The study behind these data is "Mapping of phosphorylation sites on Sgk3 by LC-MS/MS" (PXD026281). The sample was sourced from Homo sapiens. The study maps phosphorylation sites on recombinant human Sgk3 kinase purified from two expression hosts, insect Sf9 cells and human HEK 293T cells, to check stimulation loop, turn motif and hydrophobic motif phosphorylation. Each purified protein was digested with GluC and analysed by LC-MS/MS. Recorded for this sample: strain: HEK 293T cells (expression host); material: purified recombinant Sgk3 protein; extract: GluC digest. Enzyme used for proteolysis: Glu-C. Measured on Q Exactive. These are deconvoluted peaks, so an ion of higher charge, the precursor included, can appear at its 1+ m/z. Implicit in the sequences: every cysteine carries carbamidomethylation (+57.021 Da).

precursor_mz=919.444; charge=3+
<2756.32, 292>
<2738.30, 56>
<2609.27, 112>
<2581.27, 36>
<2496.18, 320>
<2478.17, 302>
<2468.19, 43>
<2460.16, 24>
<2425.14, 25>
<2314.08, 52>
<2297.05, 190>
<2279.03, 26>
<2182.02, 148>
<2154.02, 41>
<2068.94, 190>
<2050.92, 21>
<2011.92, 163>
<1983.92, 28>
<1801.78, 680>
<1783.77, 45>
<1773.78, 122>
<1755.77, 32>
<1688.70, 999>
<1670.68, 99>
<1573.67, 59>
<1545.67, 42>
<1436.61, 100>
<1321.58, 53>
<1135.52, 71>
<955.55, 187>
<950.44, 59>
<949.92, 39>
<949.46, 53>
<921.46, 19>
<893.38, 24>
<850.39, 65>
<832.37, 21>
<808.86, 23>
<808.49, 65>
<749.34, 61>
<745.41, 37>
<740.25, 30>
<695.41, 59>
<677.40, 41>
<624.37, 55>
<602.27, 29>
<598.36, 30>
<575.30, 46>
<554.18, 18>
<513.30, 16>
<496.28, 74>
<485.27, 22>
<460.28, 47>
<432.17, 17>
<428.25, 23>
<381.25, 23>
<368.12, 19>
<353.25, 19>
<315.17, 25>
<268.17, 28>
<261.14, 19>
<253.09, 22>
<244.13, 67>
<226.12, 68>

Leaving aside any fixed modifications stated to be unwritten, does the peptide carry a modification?
None.

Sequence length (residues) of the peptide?
A total of 25 residues.

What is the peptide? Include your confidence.
CRDVAFTVGEGEDHDIPIGIDKALE
Probability: 99%

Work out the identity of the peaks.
{"int. DK": 244.13, "int. DH": 253.09, "y2": 261.14, "int. PIG": 268.17, "int. DKA": 315.17, "int. DHD": 368.12, "int. IPIG": 381.25, "int. IDKA": 428.25, "b3": 432.17, "y4": 460.28, "int. PIGID": 496.28, "y5": 575.30, "b5": 602.27, "int. PIGIDK": 624.37, "y7": 745.41, "b6": 749.34, "b7-H2O": 832.37, "b7": 850.39, "a8": 921.46, "b8": 949.46, "b17(2+)": 949.92, "y9": 955.55, "b10": 1135.52, "b12": 1321.58, "b13": 1436.61, "a14": 1545.67, "b14": 1573.67, "b15-H2O": 1670.68, "b15": 1688.70, "a16": 1773.78, "b16-H2O": 1783.77, "b16": 1801.78, "a18": 1983.92, "b18": 2011.92, "b19-H2O": 2050.92, "b19": 2068.94, "a20": 2154.02, "b20": 2182.02, "b21-H2O": 2279.03, "b21": 2297.05, "b22": 2425.14, "a23": 2468.19, "b23-H2O": 2478.17, "b23": 2496.18, "a24": 2581.27, "b24": 2609.27, "p": 2756.32}

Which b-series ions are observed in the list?
b3, b5, b6, b7, b8, b10, b12, b13, b14, b15, b16, b17, b18, b19, b20, b21, b22, b23 and b24.

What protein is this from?
Peptidyl-prolyl cis-trans isomerase FKBP5 (FKBP5, Q13451), residues 183 to 207.